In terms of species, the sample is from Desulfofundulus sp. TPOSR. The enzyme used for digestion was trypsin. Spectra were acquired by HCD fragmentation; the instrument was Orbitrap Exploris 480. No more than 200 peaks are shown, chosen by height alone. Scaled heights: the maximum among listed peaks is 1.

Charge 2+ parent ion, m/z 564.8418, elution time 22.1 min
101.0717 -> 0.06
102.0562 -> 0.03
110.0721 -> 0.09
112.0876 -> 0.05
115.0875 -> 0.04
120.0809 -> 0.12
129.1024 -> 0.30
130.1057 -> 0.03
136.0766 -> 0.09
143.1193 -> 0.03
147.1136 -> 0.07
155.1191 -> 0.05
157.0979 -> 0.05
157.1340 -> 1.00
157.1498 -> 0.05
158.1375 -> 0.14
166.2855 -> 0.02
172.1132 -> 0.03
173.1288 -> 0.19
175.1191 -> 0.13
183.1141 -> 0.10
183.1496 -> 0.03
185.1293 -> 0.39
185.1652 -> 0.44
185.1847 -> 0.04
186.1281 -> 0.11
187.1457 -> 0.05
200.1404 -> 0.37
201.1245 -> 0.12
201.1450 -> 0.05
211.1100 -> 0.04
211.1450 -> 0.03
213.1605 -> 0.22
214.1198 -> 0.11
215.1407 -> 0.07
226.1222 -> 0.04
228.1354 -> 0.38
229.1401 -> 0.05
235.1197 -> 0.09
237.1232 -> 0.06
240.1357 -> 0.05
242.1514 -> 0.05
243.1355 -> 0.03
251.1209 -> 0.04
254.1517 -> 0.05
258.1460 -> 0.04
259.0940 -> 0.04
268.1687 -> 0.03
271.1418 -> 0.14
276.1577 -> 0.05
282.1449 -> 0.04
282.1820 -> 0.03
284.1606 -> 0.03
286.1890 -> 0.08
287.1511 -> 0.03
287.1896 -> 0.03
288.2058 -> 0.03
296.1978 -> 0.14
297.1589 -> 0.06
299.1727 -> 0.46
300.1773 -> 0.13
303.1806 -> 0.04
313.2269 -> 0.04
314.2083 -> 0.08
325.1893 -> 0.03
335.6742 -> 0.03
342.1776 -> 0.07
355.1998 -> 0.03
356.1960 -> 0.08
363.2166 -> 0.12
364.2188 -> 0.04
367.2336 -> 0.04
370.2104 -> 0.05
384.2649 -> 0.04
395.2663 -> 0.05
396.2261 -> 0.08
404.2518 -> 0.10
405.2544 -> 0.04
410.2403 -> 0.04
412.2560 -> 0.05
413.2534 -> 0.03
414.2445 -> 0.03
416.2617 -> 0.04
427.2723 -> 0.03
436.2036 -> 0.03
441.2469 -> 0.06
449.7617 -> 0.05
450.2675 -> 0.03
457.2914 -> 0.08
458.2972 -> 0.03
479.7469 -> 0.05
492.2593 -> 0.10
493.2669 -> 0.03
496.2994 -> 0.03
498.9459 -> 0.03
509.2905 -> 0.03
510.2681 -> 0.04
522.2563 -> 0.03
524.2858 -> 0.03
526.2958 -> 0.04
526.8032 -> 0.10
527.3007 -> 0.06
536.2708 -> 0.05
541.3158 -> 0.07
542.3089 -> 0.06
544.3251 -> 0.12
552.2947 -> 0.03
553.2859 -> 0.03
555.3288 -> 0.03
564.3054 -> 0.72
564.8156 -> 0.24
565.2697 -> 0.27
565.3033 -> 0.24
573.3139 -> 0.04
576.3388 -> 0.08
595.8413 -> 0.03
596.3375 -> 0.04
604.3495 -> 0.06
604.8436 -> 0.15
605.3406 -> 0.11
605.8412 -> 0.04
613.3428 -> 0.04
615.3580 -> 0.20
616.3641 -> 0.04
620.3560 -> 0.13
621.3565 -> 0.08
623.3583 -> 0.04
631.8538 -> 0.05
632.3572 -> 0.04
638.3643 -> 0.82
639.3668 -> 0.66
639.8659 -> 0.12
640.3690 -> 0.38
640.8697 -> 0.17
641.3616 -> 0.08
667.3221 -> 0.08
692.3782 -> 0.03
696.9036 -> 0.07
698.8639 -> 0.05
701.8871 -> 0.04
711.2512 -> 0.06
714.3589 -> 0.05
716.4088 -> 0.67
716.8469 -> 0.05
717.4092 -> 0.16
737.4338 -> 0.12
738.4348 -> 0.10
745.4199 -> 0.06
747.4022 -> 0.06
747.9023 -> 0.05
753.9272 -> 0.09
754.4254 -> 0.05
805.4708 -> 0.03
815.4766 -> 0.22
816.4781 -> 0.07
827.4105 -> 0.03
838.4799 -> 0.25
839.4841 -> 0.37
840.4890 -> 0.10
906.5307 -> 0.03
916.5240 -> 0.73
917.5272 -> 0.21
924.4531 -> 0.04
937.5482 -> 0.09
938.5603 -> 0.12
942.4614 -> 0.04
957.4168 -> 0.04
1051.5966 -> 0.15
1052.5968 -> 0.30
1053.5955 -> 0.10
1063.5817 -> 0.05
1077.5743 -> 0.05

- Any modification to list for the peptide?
  Negative.

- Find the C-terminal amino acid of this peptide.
  R, arginine.

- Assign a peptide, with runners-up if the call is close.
  LVTVTAQLAGR
Assignment confidence: secure

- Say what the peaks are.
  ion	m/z
imm(Q)	101.0717
imm(R-NH3)	112.0876
y1	175.1191
a2	185.1652
b2	213.1605
LAG internal	242.1514
b3-H2O	296.1978
y3	303.1806
b3	314.2083
QLAG internal	370.2104
b4-H2O	395.2663
y4	416.2617
y9-H2O^2	449.7617
y9-H2O^2 iso1	450.2675
y5	544.3251
y6	615.3580
y6 iso1	616.3641
y7	716.4088
y7 iso1	717.4092
y8	815.4766
y8 iso1	816.4781
y9	916.5240
y9 iso1	917.5272
b10-NH3	937.5482
Probably co-isolated: ALNLAGVNVTVPHKEK, 3+, precursor 563.99. Ions: y1 147.1136, b2 185.1293, y2 276.1577, b3 299.1727, y3 404.2518, b4 412.2560, y5 638.3643, y6 737.4338, y7 838.4799, y9 1051.5966